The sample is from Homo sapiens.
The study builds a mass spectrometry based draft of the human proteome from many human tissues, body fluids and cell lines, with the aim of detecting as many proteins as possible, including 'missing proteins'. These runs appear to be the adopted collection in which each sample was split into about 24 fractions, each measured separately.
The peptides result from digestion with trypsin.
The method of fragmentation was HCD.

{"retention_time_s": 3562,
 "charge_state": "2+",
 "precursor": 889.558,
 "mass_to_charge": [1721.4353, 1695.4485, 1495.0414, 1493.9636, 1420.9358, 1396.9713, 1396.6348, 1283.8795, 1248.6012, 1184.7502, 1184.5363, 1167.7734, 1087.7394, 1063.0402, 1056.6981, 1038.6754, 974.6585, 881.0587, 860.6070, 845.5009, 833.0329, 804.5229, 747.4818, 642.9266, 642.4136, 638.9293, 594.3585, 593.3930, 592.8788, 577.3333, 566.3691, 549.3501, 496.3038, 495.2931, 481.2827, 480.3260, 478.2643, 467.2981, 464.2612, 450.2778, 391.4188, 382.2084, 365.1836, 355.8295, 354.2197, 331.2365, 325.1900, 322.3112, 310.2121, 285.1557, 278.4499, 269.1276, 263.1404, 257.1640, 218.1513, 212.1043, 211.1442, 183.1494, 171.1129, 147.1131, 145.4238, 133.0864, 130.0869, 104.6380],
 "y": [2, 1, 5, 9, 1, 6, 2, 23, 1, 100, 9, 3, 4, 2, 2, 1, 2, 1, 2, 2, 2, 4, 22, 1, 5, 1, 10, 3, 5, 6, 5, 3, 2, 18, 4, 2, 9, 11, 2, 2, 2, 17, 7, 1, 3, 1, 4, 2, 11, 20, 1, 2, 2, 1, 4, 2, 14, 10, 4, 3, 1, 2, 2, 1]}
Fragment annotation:
- y10+, 1184.7502
- y6+, 747.4818
- b3+, 285.1557
- b5+, 495.2931
- b4+, 382.2084
- internal-PI, 211.1442
- internal-PIV, 310.2121
- a5+, 467.2981
- internal-PI-CO, 183.1494
- b6+, 594.3585
- b5-NH3+, 478.2643
- y13+, 1493.9636
- b4-NH3+, 365.1836
- b6-NH3+, 577.3333
- y11++, 642.4136
- y10++, 592.8788
- a6+, 566.3691
- y2+, 218.1513
- b2+, 171.1129
- internal-NPI, 325.1900
- y1+, 147.1131
- y1-NH3+, 130.0869
- internal-NP, 212.1043
- a3+, 257.1640
- y3+, 331.2365
Top hit: LGNPIVPLNIRLFLAK
Certainty: 0.99
Modified residues: none
Chemical formula: C85H144N22O19
Share of listed intensity explained: 73%
Bond coverage: 9 of 15
Order not fixed by the main ion series: L1-G2, P7-I10, R11-F13